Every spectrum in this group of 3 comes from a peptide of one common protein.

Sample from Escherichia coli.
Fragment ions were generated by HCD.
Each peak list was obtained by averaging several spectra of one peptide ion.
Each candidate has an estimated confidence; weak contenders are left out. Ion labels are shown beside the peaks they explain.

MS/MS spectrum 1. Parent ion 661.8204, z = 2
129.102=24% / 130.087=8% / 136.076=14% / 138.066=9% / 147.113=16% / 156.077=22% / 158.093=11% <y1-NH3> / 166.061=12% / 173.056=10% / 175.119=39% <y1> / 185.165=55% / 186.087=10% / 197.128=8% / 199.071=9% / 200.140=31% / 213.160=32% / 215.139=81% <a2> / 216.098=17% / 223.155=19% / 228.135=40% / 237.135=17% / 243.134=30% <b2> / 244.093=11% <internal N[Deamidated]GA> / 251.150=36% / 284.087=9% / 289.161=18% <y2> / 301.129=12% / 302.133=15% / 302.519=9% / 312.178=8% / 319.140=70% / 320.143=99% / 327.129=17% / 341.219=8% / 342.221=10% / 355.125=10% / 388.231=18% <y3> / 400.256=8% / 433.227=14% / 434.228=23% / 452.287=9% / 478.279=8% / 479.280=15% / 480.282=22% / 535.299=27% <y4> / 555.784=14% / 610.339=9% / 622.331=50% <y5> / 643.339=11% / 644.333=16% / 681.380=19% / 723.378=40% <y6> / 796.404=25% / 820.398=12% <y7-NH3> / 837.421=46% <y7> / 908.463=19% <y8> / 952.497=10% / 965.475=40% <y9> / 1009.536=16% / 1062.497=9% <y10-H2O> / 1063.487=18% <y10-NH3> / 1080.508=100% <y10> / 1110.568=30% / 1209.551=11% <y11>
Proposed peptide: LEN[Deamidated]GANTSFVNR
Confidence: almost certain, 99%

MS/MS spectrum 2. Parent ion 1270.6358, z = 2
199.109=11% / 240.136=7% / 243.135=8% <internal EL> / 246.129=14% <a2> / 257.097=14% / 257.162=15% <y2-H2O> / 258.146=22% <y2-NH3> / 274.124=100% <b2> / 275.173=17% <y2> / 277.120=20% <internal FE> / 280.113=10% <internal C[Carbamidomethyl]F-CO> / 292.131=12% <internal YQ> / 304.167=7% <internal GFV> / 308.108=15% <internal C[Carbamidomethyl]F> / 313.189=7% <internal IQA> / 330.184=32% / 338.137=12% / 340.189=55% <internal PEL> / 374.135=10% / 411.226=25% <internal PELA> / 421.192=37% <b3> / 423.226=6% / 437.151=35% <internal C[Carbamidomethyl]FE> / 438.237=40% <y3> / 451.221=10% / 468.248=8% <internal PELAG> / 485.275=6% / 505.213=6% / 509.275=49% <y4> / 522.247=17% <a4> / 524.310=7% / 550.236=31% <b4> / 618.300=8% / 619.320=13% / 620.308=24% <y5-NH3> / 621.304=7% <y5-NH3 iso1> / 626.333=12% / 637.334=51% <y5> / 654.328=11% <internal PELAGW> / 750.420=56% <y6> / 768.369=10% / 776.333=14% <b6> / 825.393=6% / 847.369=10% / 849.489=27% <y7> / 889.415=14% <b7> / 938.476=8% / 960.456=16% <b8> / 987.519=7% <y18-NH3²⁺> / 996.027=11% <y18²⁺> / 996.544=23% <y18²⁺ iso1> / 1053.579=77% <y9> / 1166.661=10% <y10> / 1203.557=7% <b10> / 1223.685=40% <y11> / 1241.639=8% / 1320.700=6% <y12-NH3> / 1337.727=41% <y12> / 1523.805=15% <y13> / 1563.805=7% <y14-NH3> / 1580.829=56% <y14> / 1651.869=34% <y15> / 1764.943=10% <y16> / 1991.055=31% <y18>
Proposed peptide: LC[Carbamidomethyl]FEPELAGWNGIGFVIQAYQK
Confidence: almost certain, 99%

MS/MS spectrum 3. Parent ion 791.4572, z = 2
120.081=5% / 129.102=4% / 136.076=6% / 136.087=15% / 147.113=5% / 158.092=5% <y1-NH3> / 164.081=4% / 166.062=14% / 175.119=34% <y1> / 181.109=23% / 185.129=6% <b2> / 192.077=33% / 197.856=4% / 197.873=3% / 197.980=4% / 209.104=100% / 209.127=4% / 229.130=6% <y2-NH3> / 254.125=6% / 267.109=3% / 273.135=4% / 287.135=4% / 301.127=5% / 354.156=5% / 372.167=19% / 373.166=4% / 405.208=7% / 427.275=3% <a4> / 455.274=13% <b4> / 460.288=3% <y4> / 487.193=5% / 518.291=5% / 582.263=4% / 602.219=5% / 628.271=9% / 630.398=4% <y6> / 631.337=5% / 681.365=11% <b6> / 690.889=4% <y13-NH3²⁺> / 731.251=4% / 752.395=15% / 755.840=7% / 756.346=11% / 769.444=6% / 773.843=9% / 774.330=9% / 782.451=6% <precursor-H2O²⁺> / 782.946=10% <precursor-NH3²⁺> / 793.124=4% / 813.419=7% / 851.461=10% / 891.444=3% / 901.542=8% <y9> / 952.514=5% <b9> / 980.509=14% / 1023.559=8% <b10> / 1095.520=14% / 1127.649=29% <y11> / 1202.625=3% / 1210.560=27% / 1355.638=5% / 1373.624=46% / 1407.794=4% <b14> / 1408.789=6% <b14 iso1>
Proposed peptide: LANRPESALAVTLAR
Confidence: almost certain, 99%

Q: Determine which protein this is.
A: Bifunctional protein PutA (putA, P09546).

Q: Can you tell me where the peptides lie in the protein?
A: LCFEPELAGWNGIGFVIQAYQK (387-408), LENGANTSFVNR (558-569), LANRPESALAVTLAR (1110-1124).

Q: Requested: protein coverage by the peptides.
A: 4%, that is 49 of 1320 residues.